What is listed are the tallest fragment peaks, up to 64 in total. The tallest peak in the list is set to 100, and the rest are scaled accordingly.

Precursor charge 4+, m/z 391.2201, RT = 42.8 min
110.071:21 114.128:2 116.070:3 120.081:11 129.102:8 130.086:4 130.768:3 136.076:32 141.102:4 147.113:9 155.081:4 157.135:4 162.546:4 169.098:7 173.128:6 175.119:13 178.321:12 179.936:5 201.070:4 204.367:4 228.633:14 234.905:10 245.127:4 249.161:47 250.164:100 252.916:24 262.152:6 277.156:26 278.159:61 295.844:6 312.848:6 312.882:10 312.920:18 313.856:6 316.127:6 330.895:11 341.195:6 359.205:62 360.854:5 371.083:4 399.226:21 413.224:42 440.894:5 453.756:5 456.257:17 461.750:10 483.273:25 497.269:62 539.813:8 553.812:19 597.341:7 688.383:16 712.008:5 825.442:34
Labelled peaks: 175.12 (y1+ +R); 262.15 (y2+ +S); 359.21 (y3+ +P); 456.26 (y4+ +P); 228.63 (y4++); 341.20 (y9+++); 688.38 (b6+); 825.44 (b7+ +H); 413.22 (b7++); 461.75 (b8++ +P); 497.27 (b9++ +A); 553.81 (b10++ +L); 245.13 (y2-NH3+); 173.13 (a2+); 110.07 (Imm-H); 120.08 (Imm-F)
Ranked matches:
  SLRPSFHPALPPSR	99%
Molecular formula: C71H112N22O18 | Calculated mass: 1560.8525 Da | Mass error: -0.8 ppm | Bonds covered: 9 of 13 | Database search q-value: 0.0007 | Observed mass: 1560.851 Da | Stretches of unproven order: S1-S5

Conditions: Species in the dataset: Yarrowia lipolytica and Rhodotorula toruloides. Experimental condition: strain: IFO0880; material: cells; method: label-free data-dependent acquisition, Orbitrap Fusion Lumos. Enzymatic digestion was performed using trypsin. Note that fragmentation was by HCD.